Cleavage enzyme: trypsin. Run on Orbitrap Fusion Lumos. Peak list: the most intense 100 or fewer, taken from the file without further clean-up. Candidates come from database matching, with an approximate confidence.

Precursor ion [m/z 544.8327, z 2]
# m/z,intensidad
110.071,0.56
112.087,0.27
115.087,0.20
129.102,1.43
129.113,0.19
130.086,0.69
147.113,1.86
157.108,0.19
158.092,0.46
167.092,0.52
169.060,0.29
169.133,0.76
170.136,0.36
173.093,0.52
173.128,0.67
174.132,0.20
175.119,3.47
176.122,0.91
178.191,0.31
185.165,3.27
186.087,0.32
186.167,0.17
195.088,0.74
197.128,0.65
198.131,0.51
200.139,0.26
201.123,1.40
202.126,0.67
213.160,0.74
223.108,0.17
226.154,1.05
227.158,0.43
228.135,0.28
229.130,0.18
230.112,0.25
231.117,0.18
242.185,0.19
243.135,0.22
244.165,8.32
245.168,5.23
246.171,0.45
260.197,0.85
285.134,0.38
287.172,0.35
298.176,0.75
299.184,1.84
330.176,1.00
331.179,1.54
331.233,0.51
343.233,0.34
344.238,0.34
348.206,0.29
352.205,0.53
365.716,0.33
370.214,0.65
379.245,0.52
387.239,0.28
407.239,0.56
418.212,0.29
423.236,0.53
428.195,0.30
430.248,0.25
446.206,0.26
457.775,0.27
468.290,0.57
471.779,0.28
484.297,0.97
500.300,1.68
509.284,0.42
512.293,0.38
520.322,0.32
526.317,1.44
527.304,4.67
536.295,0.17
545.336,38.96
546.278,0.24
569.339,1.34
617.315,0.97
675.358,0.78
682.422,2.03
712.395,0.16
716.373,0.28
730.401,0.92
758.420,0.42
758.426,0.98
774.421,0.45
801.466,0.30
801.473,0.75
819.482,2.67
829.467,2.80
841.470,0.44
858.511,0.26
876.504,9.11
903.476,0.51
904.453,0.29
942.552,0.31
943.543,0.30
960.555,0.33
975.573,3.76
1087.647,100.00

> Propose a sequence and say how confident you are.
IVGHLTHALK
Probability: 0.99

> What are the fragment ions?
110.071 [imm H]; 129.102 [y1-H2O]; 130.086 [y1-NH3]; 147.113 [y1]; 185.165 [a2]; 186.167 [a2+i]; 213.160 [b2]; 242.185 [a3]; 260.197 [y2]; 331.233 [y3]; 379.245 [a4]; 407.239 [b4]; 468.290 [y4]; 471.779 [b9^2]; 520.322 [b5]; 569.339 [y5]; 682.422 [y6]; 758.426 [b7]; 801.473 [y7-H2O]; 819.482 [y7]; 829.467 [b8]; 876.504 [y8]; 942.552 [b9]; 975.573 [y9]

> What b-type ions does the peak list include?
b2, b4, b5, b7, b8 and b9.

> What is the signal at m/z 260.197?
The m/z 260.197 peak is y2, meaning the last 2 residues (LK), charge 1+.

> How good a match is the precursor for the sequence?
A theoretical m/z of 544.8324 puts the error at +0.6 ppm.

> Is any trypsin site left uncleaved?
Missed sites: 0.